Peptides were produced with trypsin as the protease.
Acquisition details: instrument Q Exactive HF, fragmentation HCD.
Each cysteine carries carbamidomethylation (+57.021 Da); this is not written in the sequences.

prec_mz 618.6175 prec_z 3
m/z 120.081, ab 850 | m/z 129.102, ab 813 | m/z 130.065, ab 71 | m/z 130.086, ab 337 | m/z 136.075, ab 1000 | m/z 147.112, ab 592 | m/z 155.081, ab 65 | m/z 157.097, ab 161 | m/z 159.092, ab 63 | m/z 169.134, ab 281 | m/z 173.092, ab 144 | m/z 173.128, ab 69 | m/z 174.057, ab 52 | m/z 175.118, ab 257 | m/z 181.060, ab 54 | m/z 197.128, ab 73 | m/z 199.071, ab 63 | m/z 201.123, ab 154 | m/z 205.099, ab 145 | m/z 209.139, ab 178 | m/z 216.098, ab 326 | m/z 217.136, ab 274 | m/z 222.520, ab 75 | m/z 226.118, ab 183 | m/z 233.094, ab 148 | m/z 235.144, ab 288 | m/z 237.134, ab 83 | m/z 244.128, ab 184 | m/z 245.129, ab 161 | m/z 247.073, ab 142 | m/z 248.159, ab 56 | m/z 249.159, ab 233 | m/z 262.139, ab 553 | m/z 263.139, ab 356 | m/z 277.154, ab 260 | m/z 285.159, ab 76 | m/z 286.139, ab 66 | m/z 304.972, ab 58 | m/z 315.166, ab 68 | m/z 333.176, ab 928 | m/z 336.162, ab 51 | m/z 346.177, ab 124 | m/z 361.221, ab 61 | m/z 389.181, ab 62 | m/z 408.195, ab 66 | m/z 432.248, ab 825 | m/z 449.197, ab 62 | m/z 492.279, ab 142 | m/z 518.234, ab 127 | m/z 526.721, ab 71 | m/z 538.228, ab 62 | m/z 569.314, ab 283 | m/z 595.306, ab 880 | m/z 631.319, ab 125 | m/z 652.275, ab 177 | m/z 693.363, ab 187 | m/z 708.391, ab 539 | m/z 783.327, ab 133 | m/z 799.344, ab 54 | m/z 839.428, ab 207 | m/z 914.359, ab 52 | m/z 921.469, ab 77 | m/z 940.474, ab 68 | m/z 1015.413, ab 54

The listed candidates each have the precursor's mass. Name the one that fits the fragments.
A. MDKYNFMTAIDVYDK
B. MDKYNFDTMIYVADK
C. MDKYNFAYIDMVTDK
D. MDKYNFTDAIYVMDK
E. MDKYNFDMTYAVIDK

Option: B; peptide: MDKYNFDTMIYVADK. Number of matched b and y ions: 6 for A, 14 for B, 6 for C, 8 for D and 9 for E.

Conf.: 0.99
Labelled peaks: 120.081: imm. F; 129.102: y1-H2O; 130.086: y1-NH3; 136.075: imm. Y; 147.112: y1; 205.099: internal TM-CO; 233.094: internal TM; 235.144: internal YV-CO; 244.128: y2-H2O; 247.073: b2; 249.159: internal IY-CO; 262.139: y2; 263.139: internal YV; 277.154: internal IY; 286.139: internal VAD; 315.166: y3-H2O; 333.176: y3; 346.177: internal TMI; 408.195: internal MIY; 432.248: y4; 538.228: b4; 595.306: y5; 652.275: b5; 708.391: y6; 799.344: b6; 839.428: y7; 914.359: b7; 940.474: y8; 1015.413: b8